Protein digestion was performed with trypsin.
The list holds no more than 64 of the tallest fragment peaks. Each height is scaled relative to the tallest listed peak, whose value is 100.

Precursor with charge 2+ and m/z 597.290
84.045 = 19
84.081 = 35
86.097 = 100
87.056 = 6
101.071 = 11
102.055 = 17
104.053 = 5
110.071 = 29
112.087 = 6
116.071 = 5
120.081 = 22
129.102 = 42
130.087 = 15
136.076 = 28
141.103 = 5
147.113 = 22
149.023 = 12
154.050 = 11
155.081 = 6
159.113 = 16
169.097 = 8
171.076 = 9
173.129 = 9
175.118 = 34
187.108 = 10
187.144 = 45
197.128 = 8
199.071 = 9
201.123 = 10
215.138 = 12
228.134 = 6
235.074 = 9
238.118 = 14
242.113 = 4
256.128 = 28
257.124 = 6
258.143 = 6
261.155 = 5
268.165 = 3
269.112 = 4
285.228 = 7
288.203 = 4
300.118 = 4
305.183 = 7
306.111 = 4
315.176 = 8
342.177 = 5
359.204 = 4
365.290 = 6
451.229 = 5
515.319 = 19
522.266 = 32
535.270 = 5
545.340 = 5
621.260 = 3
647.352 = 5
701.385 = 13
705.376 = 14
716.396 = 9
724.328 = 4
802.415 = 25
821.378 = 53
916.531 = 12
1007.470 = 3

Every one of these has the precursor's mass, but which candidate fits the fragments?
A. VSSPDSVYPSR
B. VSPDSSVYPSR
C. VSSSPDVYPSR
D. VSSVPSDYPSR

D, that is, VSSVPSDYPSR.

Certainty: fairly confident
Marked peaks:
112.087,R-NH3 immonium
136.076,Y immonium
159.113,a2
169.097,b2-H2O
175.118,y1
187.108,b2
256.128,b3-H2O
300.118,internal-PSD
342.177,y3-NH3
359.204,y3
522.266,y4
724.328,y6
821.378,y7
1007.470,y9